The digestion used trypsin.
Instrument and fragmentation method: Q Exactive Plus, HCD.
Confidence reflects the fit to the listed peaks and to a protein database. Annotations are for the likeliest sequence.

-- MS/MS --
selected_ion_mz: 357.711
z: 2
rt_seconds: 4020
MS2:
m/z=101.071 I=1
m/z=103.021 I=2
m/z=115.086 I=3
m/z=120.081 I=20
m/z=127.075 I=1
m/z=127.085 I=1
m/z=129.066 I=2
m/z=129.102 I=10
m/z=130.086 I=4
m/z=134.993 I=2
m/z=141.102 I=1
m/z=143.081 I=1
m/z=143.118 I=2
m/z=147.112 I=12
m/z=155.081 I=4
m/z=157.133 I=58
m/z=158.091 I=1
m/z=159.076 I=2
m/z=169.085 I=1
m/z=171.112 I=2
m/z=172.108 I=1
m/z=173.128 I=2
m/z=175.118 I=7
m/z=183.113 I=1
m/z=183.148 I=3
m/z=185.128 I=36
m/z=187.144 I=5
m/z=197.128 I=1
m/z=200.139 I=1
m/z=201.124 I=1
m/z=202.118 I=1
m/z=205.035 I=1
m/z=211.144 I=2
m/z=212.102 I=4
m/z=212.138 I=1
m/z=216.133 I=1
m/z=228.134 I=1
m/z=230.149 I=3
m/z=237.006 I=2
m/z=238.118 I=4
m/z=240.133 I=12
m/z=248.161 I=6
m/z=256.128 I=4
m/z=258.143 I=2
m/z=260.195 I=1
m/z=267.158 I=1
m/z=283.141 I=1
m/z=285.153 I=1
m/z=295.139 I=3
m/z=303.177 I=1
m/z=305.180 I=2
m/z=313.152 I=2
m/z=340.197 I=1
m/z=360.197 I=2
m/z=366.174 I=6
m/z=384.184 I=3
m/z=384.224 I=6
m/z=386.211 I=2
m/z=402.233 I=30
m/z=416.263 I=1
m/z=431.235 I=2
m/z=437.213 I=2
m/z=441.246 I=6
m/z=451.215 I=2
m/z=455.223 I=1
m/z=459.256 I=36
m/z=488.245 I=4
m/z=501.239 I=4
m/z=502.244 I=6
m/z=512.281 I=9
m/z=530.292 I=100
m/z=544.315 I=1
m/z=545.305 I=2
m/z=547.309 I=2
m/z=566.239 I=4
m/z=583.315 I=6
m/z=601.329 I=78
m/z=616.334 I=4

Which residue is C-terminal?
The residue is lysine (K).

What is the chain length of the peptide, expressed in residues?
Residues: 8.

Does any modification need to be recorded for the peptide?
No, none to report.

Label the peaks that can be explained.
- 101.071: int AG-CO
- 115.086: int AA-CO
- 127.085: int GP-CO
- 129.066: int AG
- 129.102: y1-H2O
- 130.086: y1-NH3
- 143.081: int AA
- 147.112: y1
- 155.081: int GP
- 157.133: a2
- 159.076: int GT
- 185.128: b2
- 212.102: int GPG
- 230.149: y2-H2O
- 238.118: int PGT-H2O
- 248.161: y2
- 256.128: int PGT
- 283.141: int AGPG
- 305.180: y3
- 313.152: int GPGT
- 384.224: y4-H2O
- 402.233: y4
- 441.246: y5-H2O
- 459.256: y5
- 512.281: y6-H2O
- 530.292: y6
- 583.315: y7-H2O
- 601.329: y7

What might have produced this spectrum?
  LAAGPGTK	0.99

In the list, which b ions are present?
b2.